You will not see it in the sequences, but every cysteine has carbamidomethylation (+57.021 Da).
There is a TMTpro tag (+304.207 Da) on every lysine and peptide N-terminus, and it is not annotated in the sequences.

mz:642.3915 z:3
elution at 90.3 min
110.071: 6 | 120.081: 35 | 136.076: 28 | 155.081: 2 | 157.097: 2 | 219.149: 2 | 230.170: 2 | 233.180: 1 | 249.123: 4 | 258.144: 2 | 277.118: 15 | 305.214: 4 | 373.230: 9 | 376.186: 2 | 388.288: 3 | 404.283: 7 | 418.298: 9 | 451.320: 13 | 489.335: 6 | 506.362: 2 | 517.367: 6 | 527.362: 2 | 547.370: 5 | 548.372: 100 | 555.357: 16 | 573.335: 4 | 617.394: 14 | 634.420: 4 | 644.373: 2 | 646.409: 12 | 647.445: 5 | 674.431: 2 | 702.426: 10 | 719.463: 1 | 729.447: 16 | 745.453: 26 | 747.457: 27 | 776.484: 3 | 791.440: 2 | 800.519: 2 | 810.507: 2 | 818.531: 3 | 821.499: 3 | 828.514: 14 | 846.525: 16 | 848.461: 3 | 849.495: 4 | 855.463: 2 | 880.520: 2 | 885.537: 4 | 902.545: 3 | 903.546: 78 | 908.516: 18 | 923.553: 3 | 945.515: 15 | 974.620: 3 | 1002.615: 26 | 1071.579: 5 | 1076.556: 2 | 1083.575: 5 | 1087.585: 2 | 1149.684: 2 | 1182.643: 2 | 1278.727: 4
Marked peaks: 451.320 -> y1, 548.372 -> y2, 647.445 -> y3, 776.484 -> y4, 923.553 -> y5, 404.283 -> b1, 517.367 -> b2, 646.409 -> b3, 747.457 -> b4, 846.525 -> b5, 903.546 -> b6, 1002.615 -> b7, 1149.684 -> b8, 1278.727 -> b9, 729.447 -> b4-18, 828.514 -> b5-18, 885.537 -> b6-18, 719.463 -> a4, 818.531 -> a5, 974.620 -> a7, 157.097 -> int(VG), 249.123 -> int(FE-28), 258.144 -> int(TVG), 277.118 -> int(FE), 376.186 -> int(VFE), 120.081 -> imm. F, 305.214 -> whole tag
Peptide candidates:
1. VLETVGVFEVPK (very high, 99%)
Modified residues: only the fixed ones
Elemental formula: C78[13C]14H151N15[15N]4O24
Monoisotopic mass: 1924.1530 Da
Mass error: -0.2 ppm
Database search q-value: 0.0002
Protein's organism: Rattus norvegicus

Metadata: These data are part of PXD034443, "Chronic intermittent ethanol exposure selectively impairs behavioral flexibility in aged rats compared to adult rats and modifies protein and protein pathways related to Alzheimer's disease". Source organism: Rattus norvegicus. The peptides come from proteins digested with trypsin. Instrument = Q Exactive HF.